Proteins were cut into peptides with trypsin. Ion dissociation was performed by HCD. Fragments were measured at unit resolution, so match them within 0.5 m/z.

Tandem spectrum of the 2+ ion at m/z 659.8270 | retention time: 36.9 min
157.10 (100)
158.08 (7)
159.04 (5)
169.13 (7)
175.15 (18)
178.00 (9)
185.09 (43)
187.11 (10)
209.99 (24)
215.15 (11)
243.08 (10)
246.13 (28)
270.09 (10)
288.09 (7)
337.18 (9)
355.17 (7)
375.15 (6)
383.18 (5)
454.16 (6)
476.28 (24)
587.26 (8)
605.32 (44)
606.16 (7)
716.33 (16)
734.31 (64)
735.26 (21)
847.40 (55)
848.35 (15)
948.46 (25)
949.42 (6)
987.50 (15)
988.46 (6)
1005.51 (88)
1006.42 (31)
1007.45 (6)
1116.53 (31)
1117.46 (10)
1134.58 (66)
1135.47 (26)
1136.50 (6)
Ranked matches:
1. ALEGTLEETEAR - 0.99
Formula: C54H91N15O23 | Monoisotopic mass: 1317.6412 Da | Matched intensity: 83% | Cleavages seen: 10 of 11 | Precursor neutral mass: 1317.639 Da | Order taken from the database: A1-L2
Fragment matches: 157.10 a2 | 1005.51 y9 | 1134.58 y10 | 734.31 y6 | 847.40 y7 | 605.32 y5 | 185.09 b2 | 1006.42 y9 isotope | 1116.53 a11 or y10-H2O | 246.13 y2 | 1135.47 y10 isotope | 948.46 y8 | 476.28 y4 | 735.26 y6 isotope | 175.15 y1 | 716.33 y6-H2O | 848.35 y7 isotope | 987.50 y9-H2O | 587.26 y5-H2O | 606.16 y5 isotope | 949.42 y8 isotope | 375.15 y3 | 454.16 b5-H2O